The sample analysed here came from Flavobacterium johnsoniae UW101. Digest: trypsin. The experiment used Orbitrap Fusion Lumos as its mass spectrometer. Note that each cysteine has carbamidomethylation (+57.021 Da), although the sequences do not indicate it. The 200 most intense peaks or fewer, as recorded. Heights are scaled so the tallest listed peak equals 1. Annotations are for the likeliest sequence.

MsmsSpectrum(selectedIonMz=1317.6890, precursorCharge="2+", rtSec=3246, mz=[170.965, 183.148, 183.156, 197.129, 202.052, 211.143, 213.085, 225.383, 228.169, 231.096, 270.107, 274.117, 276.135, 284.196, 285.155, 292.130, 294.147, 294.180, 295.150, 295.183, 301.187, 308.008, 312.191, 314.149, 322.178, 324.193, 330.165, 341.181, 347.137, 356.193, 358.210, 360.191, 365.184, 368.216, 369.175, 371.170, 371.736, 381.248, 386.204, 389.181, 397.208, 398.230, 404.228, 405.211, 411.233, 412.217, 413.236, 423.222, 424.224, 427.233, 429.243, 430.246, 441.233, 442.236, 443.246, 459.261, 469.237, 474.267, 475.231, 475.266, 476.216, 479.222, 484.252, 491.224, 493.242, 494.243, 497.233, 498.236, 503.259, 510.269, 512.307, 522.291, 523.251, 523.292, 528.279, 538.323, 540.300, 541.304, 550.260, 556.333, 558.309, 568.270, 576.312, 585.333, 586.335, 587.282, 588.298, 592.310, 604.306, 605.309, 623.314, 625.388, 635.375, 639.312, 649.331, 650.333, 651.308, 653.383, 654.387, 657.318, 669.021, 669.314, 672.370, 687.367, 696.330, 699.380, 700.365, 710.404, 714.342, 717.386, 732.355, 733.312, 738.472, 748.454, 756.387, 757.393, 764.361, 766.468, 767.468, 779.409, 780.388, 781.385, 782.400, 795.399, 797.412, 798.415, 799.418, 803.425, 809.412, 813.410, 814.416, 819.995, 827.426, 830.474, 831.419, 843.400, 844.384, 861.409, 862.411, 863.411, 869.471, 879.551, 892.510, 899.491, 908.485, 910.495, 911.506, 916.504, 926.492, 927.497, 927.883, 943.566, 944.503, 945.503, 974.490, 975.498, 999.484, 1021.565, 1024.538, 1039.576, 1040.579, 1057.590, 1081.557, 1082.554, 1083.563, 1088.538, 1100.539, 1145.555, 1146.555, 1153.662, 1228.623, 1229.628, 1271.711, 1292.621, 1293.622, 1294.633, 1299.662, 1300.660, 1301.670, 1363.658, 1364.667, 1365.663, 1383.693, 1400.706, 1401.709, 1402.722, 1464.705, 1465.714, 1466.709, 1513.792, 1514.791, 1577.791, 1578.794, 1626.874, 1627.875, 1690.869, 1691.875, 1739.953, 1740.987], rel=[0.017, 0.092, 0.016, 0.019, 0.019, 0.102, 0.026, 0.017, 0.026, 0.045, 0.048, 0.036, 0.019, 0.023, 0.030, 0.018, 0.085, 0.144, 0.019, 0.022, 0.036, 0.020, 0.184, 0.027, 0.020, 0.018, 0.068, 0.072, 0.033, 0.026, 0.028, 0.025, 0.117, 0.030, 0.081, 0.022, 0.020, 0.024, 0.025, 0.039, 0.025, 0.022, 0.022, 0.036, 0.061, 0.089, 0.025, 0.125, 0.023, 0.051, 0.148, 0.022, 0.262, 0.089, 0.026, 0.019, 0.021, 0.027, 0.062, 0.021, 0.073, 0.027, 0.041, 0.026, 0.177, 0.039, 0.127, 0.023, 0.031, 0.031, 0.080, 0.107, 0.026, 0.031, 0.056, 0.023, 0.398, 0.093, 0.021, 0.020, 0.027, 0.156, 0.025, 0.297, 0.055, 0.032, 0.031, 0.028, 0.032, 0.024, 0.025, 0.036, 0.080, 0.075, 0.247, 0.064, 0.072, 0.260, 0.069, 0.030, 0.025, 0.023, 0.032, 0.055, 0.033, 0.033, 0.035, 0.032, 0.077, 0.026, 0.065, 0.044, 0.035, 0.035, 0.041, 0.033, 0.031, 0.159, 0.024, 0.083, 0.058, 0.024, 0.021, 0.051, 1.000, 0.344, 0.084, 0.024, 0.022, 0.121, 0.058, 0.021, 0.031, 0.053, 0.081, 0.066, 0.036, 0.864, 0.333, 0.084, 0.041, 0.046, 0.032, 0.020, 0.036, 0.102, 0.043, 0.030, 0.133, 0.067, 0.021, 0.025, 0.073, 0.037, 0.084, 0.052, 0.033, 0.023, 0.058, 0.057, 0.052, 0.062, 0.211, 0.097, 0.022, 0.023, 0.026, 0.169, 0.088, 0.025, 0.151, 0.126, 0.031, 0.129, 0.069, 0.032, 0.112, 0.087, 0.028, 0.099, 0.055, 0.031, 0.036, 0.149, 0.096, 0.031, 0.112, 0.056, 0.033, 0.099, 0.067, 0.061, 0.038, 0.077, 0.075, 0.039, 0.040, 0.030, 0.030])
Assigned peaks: 294.147 y2 | 365.184 y3 | 493.242 y4 | 592.310 y5 | 649.331 y6 | 764.361 y7 | 861.409 y8 | 974.490 y9 | 1088.538 y10 | 1145.555 y11 | 1292.621 y12 | 1363.658 y13 | 1464.705 y14 | 1577.791 y15 | 1690.869 y16 | 292.130 b3 | 389.181 b4 | 732.355 b7 | 831.419 b8 | 944.503 b9 | 1057.590 b10 | 1271.711 b12 | 276.135 y2-H2O | 301.187 y3-CH4SO | 429.243 y4-CH4SO | 475.231 y4-H2O | 476.216 y4-NH3 | 585.333 y6-CH4SO | 797.412 y8-CH4SO | 843.400 y8-H2O | 844.384 y8-NH3 | 910.495 y9-CH4SO | 1024.538 y10-CH4SO | 1081.557 y11-CH4SO | 1228.623 y12-CH4SO | 1299.662 y13-CH4SO | 1400.706 y14-CH4SO | 1513.792 y15-CH4SO | 780.388 y15-H2O++ | 1626.874 y16-CH4SO | 1739.953 y17-CH4SO | 274.117 b3-H2O | 371.170 b4-H2O | 484.252 b5-H2O | 714.342 b7-H2O | 813.410 b8-H2O | 926.492 b9-H2O | 1039.576 b10-H2O | 803.425 a8 | 916.504 a9 | 270.107 PDG internal | 285.155 GNI internal | 294.180 PLT-H2O internal | 312.191 PLT internal | 330.165 TEV internal | 347.137 QAM[+15.9949] internal | 356.193 GVQA internal | 358.210 FPL internal | 369.175 PDGV internal | 441.233 PLTE internal | 443.246 LTEV internal | 497.233 PDGVQ internal | 540.300 PLTEV internal | 568.270 PDGVQA internal | 653.383 PLTEVI internal | 295.150 y2 isotope | 295.183 PLT-H2O internal isotope | 430.246 y4-CH4SO isotope | 442.236 PLTE internal isotope | 494.243 y4 isotope | 498.236 PDGVQ internal isotope | 541.304 PLTEV internal isotope | 586.335 y6-CH4SO isotope | 650.333 y6 isotope | 654.387 PLTEVI internal isotope | 798.415 y8-CH4SO isotope | 799.418 y8-CH4SO 2nd isotope | 814.416 b8-H2O isotope | 862.411 y8 isotope | 863.411 y8 2nd isotope | 927.497 b9-H2O isotope | 945.503 b9 isotope | 975.498 y9 isotope | 1040.579 b10-H2O isotope | 1082.554 y11-CH4SO isotope | 1083.563 y11-CH4SO 2nd isotope | 1146.555 y11 isotope | 1229.628 y12-CH4SO isotope | 1293.622 y12 isotope | 1294.633 y12 2nd isotope | 1300.660 y13-CH4SO isotope | 1301.670 y13-CH4SO 2nd isotope | 1364.667 y13 isotope | 1365.663 y13 2nd isotope | 1401.709 y14-CH4SO isotope | 1402.722 y14-CH4SO 2nd isotope | 1465.714 y14 isotope | 1466.709 y14 2nd isotope | 1514.791 y15-CH4SO isotope | 1578.794 y15 isotope | 1627.875 y16-CH4SO isotope | 1691.875 y16 isotope
First choice: GSFPLTEVILLTAFGNIPDGVQAM[+15.9949]K
Confidence: 0.99
Modified residues: oxidation on M24
Matched intensity: 74%
Cleavages seen: 19 of 24
Protein's organism: Flavobacterium johnsoniae
Neutral mass: 2633.363 Da